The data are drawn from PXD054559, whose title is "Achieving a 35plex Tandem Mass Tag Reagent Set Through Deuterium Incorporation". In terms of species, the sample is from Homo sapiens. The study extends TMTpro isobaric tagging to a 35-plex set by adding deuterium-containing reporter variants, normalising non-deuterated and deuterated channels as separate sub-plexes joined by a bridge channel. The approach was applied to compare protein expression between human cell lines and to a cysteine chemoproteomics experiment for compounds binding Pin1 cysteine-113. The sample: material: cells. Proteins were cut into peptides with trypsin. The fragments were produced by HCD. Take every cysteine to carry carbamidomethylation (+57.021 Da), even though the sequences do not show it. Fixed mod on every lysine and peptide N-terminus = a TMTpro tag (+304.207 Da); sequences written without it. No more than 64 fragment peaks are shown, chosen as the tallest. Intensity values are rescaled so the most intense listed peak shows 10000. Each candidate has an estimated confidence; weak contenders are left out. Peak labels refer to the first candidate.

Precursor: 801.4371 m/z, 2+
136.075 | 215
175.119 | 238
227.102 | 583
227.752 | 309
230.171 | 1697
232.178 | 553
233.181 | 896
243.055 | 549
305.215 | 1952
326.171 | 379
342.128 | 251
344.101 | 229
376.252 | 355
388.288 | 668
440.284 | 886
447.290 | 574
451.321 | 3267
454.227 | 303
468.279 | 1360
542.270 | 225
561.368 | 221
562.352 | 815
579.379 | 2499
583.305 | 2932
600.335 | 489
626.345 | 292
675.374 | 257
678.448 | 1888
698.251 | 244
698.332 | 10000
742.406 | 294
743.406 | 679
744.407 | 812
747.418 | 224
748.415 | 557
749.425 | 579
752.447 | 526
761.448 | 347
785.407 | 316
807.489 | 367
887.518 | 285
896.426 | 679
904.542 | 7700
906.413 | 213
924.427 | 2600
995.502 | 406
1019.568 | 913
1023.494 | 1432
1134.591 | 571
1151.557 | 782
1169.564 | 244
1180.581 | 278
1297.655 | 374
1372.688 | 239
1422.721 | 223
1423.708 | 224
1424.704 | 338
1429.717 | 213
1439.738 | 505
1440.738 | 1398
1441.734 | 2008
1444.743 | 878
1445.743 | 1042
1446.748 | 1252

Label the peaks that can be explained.
451.321 y1; 579.379 y2; 678.448 y3; 807.489 y4; 904.542 y5; 1019.568 y6; 1134.591 y7; 468.279 b1; 583.305 b2; 698.332 b3; 924.427 b5; 1023.494 b6; 1151.557 b7; 561.368 y2-H2O; 562.352 y2-NH3; 887.518 y5-NH3; 906.413 b5-H2O; 440.284 a1; 896.426 a5; 995.502 a6; 227.102 internal-PE; 326.171 internal-PEV; 342.128 internal-DPE; 454.227 internal-PEVQ; 136.075 imm Y; 305.215 whole tag

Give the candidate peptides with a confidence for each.
YDDPEVQK (prob. 0.99)

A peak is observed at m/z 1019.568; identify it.
Ion: y6. m/z: 1019.568. Corresponds to the last 6 residues (DPEVQK), charge 1+.

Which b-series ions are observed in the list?
b1, b2, b3, b5, b6 and b7.

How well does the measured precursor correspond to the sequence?
Theory gives m/z 801.4370; the error is then +0.2 ppm.

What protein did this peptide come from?
Stress-70 protein, mitochondrial (HSPA9, P38646), residues 128 to 135.